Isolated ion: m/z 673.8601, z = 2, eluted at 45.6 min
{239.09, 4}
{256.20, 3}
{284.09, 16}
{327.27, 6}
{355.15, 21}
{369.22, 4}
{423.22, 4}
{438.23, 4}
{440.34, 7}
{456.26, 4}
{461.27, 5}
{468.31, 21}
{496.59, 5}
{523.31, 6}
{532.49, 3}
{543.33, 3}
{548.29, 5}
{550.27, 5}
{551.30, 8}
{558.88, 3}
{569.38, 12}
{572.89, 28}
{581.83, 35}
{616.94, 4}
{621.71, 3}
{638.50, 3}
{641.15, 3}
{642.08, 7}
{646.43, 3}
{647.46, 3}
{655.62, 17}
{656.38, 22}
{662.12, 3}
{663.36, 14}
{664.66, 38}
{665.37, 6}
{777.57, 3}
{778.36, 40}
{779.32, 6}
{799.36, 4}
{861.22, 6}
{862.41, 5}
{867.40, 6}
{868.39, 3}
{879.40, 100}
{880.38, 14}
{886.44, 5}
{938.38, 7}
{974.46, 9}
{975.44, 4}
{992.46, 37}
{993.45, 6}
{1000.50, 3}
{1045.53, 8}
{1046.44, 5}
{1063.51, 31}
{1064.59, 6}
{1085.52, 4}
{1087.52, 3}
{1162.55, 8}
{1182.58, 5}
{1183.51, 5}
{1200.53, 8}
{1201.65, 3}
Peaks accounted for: 461.27 = y4+, 548.29 = y5+, 663.36 = y6+, 778.36 = y7+, 879.40 = y8+, 992.46 = y9+, 1063.51 = y10+, 1162.55 = y11+, 581.83 = y11++, 284.09 = b3+, 355.15 = b4+, 468.31 = b5+, 569.38 = b6+, 799.36 = b8+, 886.44 = b9+, 1000.50 = b10+, 1087.52 = b11+, 1200.53 = b12+, 974.46 = y9-H2O+, 1045.53 = y10-H2O+, 572.89 = y11-H2O++, 551.30 = b6-H2O+, 1182.58 = b12-H2O+, 256.20 = a3+, 327.27 = a4+, 656.38 = a7+, 664.66 = prec-H2O++, 779.32 = y7+ iso1, 880.38 = y8+ iso1, 993.45 = y9+ iso1, 1064.59 = y10+ iso1, 1201.65 = b12+ iso1
Sequence: AIVALTDDSNSIK (prob. 0.99)
Modifications: none | Calculated monoisotopic mass: 1345.7089 Da | Matched intensity: 77% | Cleavages seen: 11 of 12 | Measured neutral mass: 1345.706 Da | Residues whose order the peaks leave open: A1-I2

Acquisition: The peptides result from digestion with trypsin. Spectra were recorded on LTQ Orbitrap Velos using CID fragmentation. Fragment masses are of low resolution, good to about 0.5 m/z.